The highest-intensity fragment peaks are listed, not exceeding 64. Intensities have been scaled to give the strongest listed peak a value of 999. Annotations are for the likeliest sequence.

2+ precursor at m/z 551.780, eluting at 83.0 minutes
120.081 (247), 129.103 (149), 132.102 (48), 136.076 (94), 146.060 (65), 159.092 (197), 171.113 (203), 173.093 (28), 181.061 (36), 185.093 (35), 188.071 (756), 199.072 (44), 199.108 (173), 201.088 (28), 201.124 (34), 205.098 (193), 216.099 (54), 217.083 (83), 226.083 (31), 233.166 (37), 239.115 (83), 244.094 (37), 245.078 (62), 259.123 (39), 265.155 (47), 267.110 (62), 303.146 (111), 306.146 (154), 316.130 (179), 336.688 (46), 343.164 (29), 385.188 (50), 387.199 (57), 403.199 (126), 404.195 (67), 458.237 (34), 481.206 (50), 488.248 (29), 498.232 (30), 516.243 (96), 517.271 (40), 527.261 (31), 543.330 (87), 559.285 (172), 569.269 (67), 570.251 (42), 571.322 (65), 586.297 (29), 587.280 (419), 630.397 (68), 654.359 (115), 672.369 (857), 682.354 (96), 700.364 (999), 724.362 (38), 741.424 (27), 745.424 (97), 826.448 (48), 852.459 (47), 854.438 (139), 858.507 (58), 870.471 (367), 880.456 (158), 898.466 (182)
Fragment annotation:
imm. W	159.092
y1	205.098
y2	306.146
y3-18	385.188
b3	387.199
y3	403.199
TREA internal	458.237
a4	488.248
b4-18	498.232
b4	516.243
a5	559.285
b5-18	569.269
b5-17	570.251
b5	587.280
a6	672.369
b6-18	682.354
b6	700.364
a8	870.471
b8-18	880.456
b8	898.466
Hits:
- ETREALPTW - 0.99
Modified residues: none
Elemental formula: C49H75N13O16
Matched intensity: 53%
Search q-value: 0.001
Neutral mass: 1101.545 Da

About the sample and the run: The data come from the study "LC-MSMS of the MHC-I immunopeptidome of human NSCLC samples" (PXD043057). The biological material was derived from Homo sapiens. The sample: material: lung tumor tissue; clinical group: non-small cell lung carcinoma; extract: MHC class I immunoprecipitation (W6/32), eluted peptides. Note that the peptides were measured with no protease digestion. These spectra were measured on orbitrap.